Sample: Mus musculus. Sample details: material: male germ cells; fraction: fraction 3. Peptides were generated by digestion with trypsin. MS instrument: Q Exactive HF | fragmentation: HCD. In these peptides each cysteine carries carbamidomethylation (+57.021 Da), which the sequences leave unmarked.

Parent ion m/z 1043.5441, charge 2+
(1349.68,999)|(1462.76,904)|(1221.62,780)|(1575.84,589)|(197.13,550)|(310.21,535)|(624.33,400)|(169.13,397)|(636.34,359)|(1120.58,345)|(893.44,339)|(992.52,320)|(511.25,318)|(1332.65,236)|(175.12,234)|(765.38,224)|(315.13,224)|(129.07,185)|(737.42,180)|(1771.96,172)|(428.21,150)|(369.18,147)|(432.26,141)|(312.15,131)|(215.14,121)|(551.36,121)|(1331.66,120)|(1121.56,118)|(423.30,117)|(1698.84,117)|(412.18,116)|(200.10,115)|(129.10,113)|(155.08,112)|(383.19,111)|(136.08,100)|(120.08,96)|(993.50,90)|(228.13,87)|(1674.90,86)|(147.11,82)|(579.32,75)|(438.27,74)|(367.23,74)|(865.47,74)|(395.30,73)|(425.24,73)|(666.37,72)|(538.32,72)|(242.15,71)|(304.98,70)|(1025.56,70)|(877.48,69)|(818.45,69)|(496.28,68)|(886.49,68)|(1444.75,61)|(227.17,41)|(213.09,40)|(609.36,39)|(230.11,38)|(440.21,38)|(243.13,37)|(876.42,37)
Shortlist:
- GAADPVLLQTQVQEGFGSLR	0.99
Chemical formula: C91H148N26O30
Calculated monoisotopic mass: 2085.0855 Da
Precursor mass error: -5.7 ppm
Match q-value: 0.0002
Protein: SAC3 domain-containing protein 1 (Sac3d1, A6H687)
Residues: 219-238
Organism: Mus musculus
Neutral mass: 2085.074 Da
Order not fixed by the main ion series: G1-A2, G17-L19
Matched peaks:
y1+: 175.12
y4+: 432.26
y5+: 579.32
y6+: 636.34
y7+: 765.38
y8+: 893.44
y9+: 992.52
y10+: 1120.58
y11+: 1221.62
y12+: 1349.68
y13+: 1462.76
y14+: 1575.84
y15+: 1674.90
y16+: 1771.96
y16++: 886.49
b2+: 129.07
b3+: 200.10
b4+: 315.13
b5+: 412.18
b6+: 511.25
b7+: 624.33
b8+: 737.42
b9+: 865.47
y8-NH3+: 876.42
y12-H2O+: 1331.66
y12-NH3+: 1332.65
y13-H2O+: 1444.75
y16-H2O++: 877.48
int. PV-CO: 169.13
int. PV: 197.13
int. DP: 213.09
int. LL: 227.17
int. QV: 228.13
int. QT: 230.11
int. LQ: 242.15
int. PVL: 310.21
int. DPV: 312.15
int. ADPV: 383.19
int. PVLL: 423.30
int. DPVL: 425.24
int. PVLLQ: 551.36
imm F: 120.08